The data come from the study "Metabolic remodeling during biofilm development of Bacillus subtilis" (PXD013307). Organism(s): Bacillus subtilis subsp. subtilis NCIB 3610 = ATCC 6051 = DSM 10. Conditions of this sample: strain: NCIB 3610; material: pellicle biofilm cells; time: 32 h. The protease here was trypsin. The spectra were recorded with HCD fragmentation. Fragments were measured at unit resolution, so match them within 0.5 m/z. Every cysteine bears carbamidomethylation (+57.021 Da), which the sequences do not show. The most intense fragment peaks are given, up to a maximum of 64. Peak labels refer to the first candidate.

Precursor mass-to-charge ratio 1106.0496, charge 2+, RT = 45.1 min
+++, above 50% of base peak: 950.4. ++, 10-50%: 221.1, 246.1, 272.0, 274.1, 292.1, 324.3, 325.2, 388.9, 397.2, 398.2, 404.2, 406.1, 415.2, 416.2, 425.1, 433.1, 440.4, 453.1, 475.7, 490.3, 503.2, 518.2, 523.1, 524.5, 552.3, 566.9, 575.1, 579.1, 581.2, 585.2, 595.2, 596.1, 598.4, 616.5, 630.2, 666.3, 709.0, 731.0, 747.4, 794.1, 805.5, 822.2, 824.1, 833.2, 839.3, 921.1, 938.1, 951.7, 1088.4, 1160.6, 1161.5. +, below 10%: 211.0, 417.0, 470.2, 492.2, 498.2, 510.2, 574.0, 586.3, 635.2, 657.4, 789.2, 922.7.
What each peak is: y4 = 433.1; y5 +Y = 596.1; y7 +EN = 839.3; b4 = 453.1; b5 +Q = 581.2; b8 +QLQ = 950.4; b10 +PI = 1160.6; y5-NH3 = 579.1; a4 = 425.1; y7-NH3 or b7 = 822.2; b10 isotope = 1161.5
Rank 1: ALMHQQLQPILVENYQGND, probability 0.99
Modified residues: none
Theoretical neutral mass: 2210.0790 Da
Error: +2.6 ppm
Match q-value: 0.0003
Protein: Dipicolinate synthase subunit B (dpaB, Q04810)
Taxon: Bacillus subtilis
Residues whose order the peaks leave open: A1-H4, Q6-Q8, P9-I10, L11-V12, E13-N14, Q16-D19